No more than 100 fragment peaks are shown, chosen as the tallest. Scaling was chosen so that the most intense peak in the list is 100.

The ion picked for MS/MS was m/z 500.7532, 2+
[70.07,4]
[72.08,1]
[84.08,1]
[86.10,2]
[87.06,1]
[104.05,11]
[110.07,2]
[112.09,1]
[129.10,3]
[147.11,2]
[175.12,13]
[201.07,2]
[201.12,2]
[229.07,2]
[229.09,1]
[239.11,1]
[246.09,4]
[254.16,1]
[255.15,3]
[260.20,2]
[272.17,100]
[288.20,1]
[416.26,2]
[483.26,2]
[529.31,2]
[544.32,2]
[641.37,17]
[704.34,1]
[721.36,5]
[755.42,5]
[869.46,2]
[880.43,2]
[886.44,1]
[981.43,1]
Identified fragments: 175.12 = y1+ | 288.20 = y2+ | 416.26 = y3+ | 544.32 = y4+ | 641.37 = y5+ | 755.42 = y6+ | 869.46 = y7+ | 246.09 = b2+ | 229.07 = b2-NH3+ | 70.07 = immonium P | 86.10 = immonium L/I | 87.06 = immonium N | 104.05 = immonium M | 112.09 = immonium R-NH3
Hits:
1) MNNPQQLR (0.99)
Mods: none
Theoretical neutral mass: 999.4920 Da
Share of listed intensity explained: 33%
Source protein: Glycine cleavage system H protein (gcvH1, A0ABY3YYD9)
Location: 1-8
Species: Streptomyces rimosus
Residues the ladder does not order: none

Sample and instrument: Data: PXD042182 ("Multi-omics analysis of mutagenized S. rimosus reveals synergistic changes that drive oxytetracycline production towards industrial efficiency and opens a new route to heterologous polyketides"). The sample was taken from Streptomyces rimosus subsp. rimosus. Experimental condition: material: cells. The digest was prepared with trypsin. Source instrument: Q Exactive HF. These are deconvoluted peaks, so an ion of higher charge, the precursor included, can appear at its 1+ m/z.